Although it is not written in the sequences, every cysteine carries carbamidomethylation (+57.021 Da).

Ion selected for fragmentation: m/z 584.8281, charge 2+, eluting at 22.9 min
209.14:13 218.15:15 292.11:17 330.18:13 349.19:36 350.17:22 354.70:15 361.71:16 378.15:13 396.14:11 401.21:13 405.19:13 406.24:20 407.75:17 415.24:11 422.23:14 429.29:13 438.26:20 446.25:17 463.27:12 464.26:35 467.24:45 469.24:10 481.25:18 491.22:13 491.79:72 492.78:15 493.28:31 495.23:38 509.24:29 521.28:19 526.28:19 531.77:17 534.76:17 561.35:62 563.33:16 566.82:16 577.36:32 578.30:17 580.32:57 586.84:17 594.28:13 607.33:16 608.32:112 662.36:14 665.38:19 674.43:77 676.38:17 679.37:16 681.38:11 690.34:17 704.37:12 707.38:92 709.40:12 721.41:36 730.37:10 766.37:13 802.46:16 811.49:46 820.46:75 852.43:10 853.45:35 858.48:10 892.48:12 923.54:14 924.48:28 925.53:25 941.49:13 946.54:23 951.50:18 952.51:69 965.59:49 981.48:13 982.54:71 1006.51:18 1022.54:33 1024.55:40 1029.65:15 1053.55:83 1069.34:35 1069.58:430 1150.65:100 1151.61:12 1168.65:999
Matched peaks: 218.15 y2 +AK, 349.19 y3 +M, 561.35 y5 +VL, 674.43 y6 +I, 811.49 y7 +H, 406.24 y7^2, 925.53 y8 +N, 463.27 y8^2, 982.54 y9 +G, 491.79 y9^2, 1069.58 y10 +S, 495.23 b5, 608.32 b6 +I, 707.38 b7 +V, 820.46 b8 +L, 951.50 b9 +M, 1022.54 b10 +A, 526.28 y10-H2O^2, 802.46 b8-H2O, 467.24 a5, 580.32 a6, 1168.65 prec
Sequence: VSGNHIVLMAK (confidence 0.99)
Modified residues: none | Calculated mass: 1167.6434 Da | Precursor error: -1.5 ppm | Explained intensity: 64% | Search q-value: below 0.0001 | Taxon: Flavobacterium johnsoniae | Precursor neutral mass: 1167.642 Da | Stretches of unproven order: none

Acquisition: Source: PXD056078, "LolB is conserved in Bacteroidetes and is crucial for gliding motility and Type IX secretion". The specimen is from Flavobacterium johnsoniae. Enzyme: trypsin. Instrument: timsTOF Pro.